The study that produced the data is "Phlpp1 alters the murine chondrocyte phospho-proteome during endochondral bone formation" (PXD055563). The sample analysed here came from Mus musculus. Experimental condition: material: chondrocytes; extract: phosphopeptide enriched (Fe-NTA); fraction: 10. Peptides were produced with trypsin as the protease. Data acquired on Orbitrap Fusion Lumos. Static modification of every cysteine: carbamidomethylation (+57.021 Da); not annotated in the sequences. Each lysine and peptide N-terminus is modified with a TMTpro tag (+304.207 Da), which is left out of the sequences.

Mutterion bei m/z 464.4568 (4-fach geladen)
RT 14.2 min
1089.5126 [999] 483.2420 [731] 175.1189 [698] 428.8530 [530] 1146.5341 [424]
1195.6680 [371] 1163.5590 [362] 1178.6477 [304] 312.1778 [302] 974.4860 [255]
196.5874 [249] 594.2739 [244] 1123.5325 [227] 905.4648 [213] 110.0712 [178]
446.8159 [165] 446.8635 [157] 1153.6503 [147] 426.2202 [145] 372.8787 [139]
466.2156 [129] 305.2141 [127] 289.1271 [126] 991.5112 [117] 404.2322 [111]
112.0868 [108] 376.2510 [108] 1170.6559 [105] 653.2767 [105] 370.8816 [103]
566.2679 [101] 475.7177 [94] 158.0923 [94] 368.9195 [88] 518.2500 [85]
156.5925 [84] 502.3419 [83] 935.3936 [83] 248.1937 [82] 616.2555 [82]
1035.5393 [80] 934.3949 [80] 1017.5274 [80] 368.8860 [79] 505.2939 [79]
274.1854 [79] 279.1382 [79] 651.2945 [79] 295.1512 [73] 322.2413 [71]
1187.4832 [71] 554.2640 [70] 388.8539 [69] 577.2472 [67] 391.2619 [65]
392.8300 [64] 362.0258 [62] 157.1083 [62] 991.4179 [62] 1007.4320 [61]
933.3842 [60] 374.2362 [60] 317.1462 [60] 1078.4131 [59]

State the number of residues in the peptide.
A total of 13 residues.

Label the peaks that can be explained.
175.1189 (y1); 312.1778 (y2); 156.5925 (y2++); 426.2202 (y3); 483.2420 (y4); 376.2510 (b1); 505.2939 (b2); 905.4648 (b5); 1187.4832 (b7); 157.1083 (y1-H2O); 158.0923 (y1-NH3); 295.1512 (y2-NH3); 466.2156 (y4-NH3); 594.2739 (y5-NH3); 651.2945 (y6-NH3); 974.4860 (b6-H3PO4); 1089.5126 (b7-H3PO4); 1146.5341 (b8-H3PO4); 110.0712 (imm. H); 112.0868 (imm. R-NH3); 305.2141 (intact tag)

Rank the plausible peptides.
AEREDS(ph)DGQGNHR [0.99]

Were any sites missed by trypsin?
The number of missed sites is 1: after R3.